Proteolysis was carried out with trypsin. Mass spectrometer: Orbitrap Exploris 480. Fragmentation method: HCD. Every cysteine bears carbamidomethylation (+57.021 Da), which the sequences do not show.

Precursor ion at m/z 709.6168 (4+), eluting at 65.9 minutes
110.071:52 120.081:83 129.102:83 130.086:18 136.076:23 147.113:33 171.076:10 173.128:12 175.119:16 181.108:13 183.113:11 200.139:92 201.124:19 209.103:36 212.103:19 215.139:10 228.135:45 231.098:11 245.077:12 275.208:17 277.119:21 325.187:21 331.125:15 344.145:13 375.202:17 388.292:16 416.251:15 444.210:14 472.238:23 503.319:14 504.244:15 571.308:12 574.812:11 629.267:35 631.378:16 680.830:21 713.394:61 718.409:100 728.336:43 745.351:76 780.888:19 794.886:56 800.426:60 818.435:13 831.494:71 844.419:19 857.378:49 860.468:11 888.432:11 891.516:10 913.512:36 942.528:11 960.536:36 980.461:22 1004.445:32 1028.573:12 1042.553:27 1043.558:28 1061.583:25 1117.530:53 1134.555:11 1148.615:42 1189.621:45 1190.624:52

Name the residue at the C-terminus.
Lysine, K.

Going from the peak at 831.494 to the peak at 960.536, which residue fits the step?
The observed gap, 129.042, agrees with the residue mass of glutamate (E), 129.043.

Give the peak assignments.
147.113 y1 +K; 275.208 y2 +K; 388.292 y3 +L; 503.319 y4 +D; 631.378 y5 +Q; 718.409 y6 +S; 831.494 y7 +L; 416.251 y7^2; 960.536 y8 +E; 1061.583 y9 +T; 1148.615 y10 +S; 574.812 y10^2; 209.103 b2 +HA; 629.267 b6; 728.336 b7 +V; 857.378 b8 +E; 1004.445 b9 +F; 1117.530 b10 +L; 680.830 b12^2 +KD; 745.351 b13^2 +E; 794.886 b14^2 +V; 844.419 b15^2 +V; 129.102 y1-H2O; 130.086 y1-NH3; 942.528 y8-H2O; 181.108 a2; 173.128 internal LS-CO; 183.113 internal LS-H2O; 201.124 internal LS; 231.098 internal TE; 245.077 internal DE; 277.119 internal EF; 331.125 internal SQD; 344.145 internal DEV; 444.210 internal LSQD; 472.238 internal KDEV; 110.071 imm(H); 120.081 imm(F)

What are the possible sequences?
1. HAESFGVEFLKDEVVSTELSQDLKK (0.99)
Probably co-isolated: NIFELSPEGALAR [z=2] - 175.119 y1; 228.135 b2; 375.202 b3; 504.244 b4; 713.394 y7; 800.426 y8; 913.512 y9; 1042.553 y10; 1189.621 y11